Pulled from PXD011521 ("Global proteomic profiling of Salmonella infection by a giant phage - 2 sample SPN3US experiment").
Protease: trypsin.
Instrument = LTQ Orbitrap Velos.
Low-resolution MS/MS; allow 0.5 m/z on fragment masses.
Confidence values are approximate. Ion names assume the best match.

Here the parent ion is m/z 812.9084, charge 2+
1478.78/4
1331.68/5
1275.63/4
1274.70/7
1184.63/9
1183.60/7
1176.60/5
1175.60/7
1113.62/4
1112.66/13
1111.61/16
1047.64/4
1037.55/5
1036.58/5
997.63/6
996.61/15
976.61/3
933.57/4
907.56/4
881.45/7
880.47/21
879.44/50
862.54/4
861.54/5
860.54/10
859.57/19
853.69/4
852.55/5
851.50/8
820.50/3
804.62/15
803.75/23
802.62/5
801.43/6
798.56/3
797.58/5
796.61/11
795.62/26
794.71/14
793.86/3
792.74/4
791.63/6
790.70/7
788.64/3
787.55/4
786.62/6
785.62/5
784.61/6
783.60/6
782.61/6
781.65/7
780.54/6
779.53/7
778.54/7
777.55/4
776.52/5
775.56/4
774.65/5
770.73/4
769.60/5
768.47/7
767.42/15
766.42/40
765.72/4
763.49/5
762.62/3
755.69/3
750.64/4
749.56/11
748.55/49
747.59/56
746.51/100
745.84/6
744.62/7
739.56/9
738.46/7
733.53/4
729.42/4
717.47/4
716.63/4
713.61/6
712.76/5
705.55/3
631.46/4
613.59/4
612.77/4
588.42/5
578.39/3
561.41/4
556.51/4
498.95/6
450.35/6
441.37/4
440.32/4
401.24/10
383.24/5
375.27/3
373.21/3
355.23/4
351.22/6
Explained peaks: y3 +GFK at 351.22; y4 +V at 450.35; y5 +Q at 578.39; y7 +PA at 746.51; y8 +I at 859.57; y9 +H at 996.61; y10 +D at 1111.61; b4 at 401.24; b7 +IDH at 766.42; b8 +I at 879.44; b9 +P at 976.61; b10 +A at 1047.64; b11 +Q at 1175.60; b12 +V at 1274.70; b13 +G at 1331.68; b14 +F at 1478.78; y5-17 at 561.41; y6-18 at 631.46; y7-17 at 729.42; b4-18 at 383.24; a4 at 373.21; a8 at 851.50; precursor-18(2+) at 803.75; y7 13C at 747.59; b7 13C at 767.42; y8 13C at 860.54; b8 13C at 880.47; y9 13C at 997.63; y10 13C at 1112.66; b11 13C at 1176.60; b12 13C at 1275.63
Proposed peptide: C[Pyro-carbamidomethyl]GTVIDHIPAQVGFK [70%]
Neutral mass: 1623.802 Da